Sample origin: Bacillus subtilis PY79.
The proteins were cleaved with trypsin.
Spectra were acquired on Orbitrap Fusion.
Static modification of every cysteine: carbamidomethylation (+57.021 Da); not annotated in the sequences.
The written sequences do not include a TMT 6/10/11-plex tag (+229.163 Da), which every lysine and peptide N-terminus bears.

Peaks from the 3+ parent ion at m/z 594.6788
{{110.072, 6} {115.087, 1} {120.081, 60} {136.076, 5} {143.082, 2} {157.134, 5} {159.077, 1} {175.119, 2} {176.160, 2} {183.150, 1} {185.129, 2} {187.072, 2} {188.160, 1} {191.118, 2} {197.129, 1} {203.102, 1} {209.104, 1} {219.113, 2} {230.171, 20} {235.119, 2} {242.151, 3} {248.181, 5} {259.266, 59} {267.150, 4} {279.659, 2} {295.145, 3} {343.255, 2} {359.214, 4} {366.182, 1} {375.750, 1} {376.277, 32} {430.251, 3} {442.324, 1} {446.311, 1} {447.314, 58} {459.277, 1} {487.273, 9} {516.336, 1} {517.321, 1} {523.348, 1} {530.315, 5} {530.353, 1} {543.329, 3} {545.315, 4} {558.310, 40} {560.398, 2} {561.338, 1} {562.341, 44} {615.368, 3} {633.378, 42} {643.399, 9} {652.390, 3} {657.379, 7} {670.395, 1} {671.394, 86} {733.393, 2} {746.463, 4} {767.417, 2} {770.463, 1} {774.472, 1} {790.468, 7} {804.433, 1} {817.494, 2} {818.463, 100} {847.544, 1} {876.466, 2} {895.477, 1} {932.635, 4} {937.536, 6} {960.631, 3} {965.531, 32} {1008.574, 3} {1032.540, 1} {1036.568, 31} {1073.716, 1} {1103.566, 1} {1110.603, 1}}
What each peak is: 376.277 = y1 +K, 447.314 = y2 +A, 562.341 = y3 +N(+0.98), 633.378 = y4 +A, 746.463 = y5 +I, 817.494 = y6 +A, 359.214 = b1 +E, 487.273 = b2 +Q, 558.310 = b3 +A, 671.394 = b4 +I, 818.463 = b5 +F, 965.531 = b6 +F, 1036.568 = b7 +A, 545.315 = y3-NH3, 615.368 = y4-H2O, 459.277 = a2, 530.315 = a3, 643.399 = a4, 790.468 = a5, 937.536 = a6, 1008.574 = a7, 157.134 = int(AI-CO), 159.077 = int(AN(+0.98)-CO), 185.129 = int(AI), 187.072 = int(AN(+0.98)), 191.118 = int(FA-CO), 219.113 = int(FA), 267.150 = int(FF-CO), 295.145 = int(FF), 366.182 = int(FFA), 120.081 = imm. F, 230.171 = tag ion
Top candidate: EQAIFFAIAN(+0.98)AK 0.99
Elemental formula: C78[13C]8H134N16[15N]2O22
Error: +0.9 ppm
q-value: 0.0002
From protein: UDP-N-acetylmuramoyl-L-alanyl-D-glutamate--2,6-diaminopimelate ligase (murE, Q03523)
Taxon: Bacillus subtilis
Neutral mass: 1781.015 Da
Order not fixed by the main ion series: none